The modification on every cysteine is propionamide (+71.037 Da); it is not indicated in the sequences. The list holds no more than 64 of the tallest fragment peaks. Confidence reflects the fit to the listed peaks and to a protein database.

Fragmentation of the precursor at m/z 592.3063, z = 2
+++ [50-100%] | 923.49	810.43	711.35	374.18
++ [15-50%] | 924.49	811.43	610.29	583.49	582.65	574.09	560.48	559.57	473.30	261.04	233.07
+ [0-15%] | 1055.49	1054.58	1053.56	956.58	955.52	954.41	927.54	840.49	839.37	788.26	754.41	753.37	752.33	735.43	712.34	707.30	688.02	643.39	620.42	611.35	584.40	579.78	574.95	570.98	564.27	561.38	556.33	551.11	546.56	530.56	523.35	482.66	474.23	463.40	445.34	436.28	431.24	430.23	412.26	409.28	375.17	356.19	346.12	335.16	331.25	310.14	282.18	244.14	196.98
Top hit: M[+15.9949]IIVTSSTGMK
Certainty: 99%
Lower-ranked matches: none in contention
Theoretical neutral mass: 1182.5988 Da
Bond coverage: 7 of 10
Stretches of unproven order: M1-I2, G9-K11
Labelled peaks:
y3	335.16
y4	436.28
y5	523.35
y6	610.29
y7	711.35
y8	810.43
y9	923.49
b2	261.04
b3	374.18
b4	473.30
b5-H2O	556.33
b6-H2O	643.39
a2	233.07
a4	445.34
parent-H2O^2+	583.49
b3 13C	375.17
b4 13C	474.23
y6 13C	611.35
y7 13C	712.34
y8 13C	811.43
y9 13C	924.49

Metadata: Recorded for this sample: run type: fraction series; organism: Methanosaeta and Candidatus Velamenicoccus archaeovorus (enrichment culture); material: cells; medium: methanogenic medium with limonene as carbon source; fraction: gel slice 01. Digestion enzyme: trypsin. For these measurements the instrument was LTQ Orbitrap Velos and fragmentation was done by CID. Expect fragment mass errors of up to 0.5 m/z.